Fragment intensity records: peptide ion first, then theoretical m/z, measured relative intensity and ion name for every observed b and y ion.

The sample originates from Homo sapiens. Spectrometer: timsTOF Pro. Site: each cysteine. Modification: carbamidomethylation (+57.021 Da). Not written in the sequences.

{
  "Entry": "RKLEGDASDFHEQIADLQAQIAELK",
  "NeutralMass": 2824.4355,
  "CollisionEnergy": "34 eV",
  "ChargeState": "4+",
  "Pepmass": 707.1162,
  "mass": [389.2395,460.2766,573.3607,584.3515,628.8046,693.3259,701.4192,757.3552,772.4564,813.8972,849.4157,900.5149,906.9292,963.4713,972.4745,1013.5990,1028.5209,1063.0190,1119.5430,1128.6260,1256.6018,1513.7030],
  "y": [22,34,49,54,38,58,53,43,23,37,45,35,70,100,39,31,44,54,34,16,16,27],
  "ann": ["y3","y4","y5","b5","b11 2+","b12 2+","y6","b13 2+","y7","b14 2+","b15 2+","y8","b16 2+","b17 2+","b9","y9","y18 2+","b19 2+","b10","y10","b11","b13"]
}

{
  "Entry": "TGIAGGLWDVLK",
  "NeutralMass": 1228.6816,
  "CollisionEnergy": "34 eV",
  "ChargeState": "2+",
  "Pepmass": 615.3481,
  "mass": [272.1605,400.2191,457.2405,474.2922,660.3715,773.4556,830.4771,887.4985,958.5356,1071.6198],
  "y": [72,63,64,47,55,7,64,53,100,80],
  "ann": ["b3","b5","b6","y4","y5","y6","y7","y8","y9","y10"]
}

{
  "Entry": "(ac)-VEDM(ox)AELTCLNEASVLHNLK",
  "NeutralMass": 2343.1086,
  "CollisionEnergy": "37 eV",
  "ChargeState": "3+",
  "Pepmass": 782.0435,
  "mass": [260.1969,374.2398,386.1558,405.7452,441.2638,511.2987,562.8066,619.3486,624.3828,699.3639,723.4512,749.8878,806.4298,810.4832,870.9511,881.5203,906.4697,1010.5629,1124.6058],
  "y": [44,46,25,68,54,25,30,31,84,29,34,31,3,100,21,42,54,58,14],
  "ann": ["y2","y3","b3","y7 2+","y8 2+","y4","y10 2+","y11 2+","y5","y12 2+","y6","y13 2+","y14 2+","y7","y15 2+","y8","y16 2+","y9","y10"]
}

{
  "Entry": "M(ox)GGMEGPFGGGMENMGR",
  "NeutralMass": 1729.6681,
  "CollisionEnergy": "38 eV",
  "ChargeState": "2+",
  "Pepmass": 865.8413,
  "mass": [232.1404,363.1809,393.1261,477.2238,522.1687,823.3113,851.3499,908.3713,937.3542,1152.4924,1209.5139,1338.5565],
  "y": [100,53,70,59,66,52,30,55,22,53,8,49],
  "ann": ["y2","y3","b4","y4","b5","b8","y8","y9","b10","y11","y12","y13"]
}